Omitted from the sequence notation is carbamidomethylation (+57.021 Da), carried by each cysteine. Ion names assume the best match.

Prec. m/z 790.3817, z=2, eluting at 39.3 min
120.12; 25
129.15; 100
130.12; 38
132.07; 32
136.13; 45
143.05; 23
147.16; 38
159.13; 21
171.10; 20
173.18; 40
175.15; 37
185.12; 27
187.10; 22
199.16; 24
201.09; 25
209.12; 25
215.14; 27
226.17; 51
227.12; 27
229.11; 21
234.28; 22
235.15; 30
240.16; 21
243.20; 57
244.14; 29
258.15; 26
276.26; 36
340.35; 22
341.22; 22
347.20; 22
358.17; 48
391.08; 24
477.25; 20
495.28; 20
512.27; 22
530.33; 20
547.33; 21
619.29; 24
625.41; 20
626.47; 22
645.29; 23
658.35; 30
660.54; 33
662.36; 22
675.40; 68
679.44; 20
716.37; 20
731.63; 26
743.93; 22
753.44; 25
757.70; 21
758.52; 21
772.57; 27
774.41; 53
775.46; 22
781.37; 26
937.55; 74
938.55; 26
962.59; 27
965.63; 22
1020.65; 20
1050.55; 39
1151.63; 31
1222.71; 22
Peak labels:
mz,ion
147.16,y1
276.26,y2
675.40,y6
774.41,y7
937.55,y8
1050.55,y9
1151.63,y10
1222.71,y11
243.20,b2
358.17,b3
530.33,b5
962.59,b9
129.15,y1-H2O
258.15,y2-H2O
658.35,y6-NH3
226.17,b2-NH3
341.22,b3-NH3
512.27,b5-H2O
625.41,b6-H2O
215.14,a2
781.37,parent-H2O++
136.13,Y immonium
775.46,y7 M+1
938.55,y8 M+1
Candidates:
  NQDATIYVGNLDEK (prob. 99%)
Modifications: none
Molecular formula: C67H106N18O26
Monoisotopic mass: 1578.7526 Da
Precursor mass error: -2.4 ppm
Intensity explained: 49%
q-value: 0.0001
Protein match: Splicing factor 3B subunit 4 (A0A913X8A4)
Protein positions: 10-23

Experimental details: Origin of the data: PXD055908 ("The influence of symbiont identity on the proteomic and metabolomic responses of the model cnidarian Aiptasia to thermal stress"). Taxonomy: Exaiptasia diaphana. Recorded for this sample: material: host tissue fraction (symbionts removed). The proteins underwent trypsin digestion. Acquisition: HCD on Orbitrap Fusion Lumos. Low-resolution MS/MS; allow 0.5 m/z on fragment masses.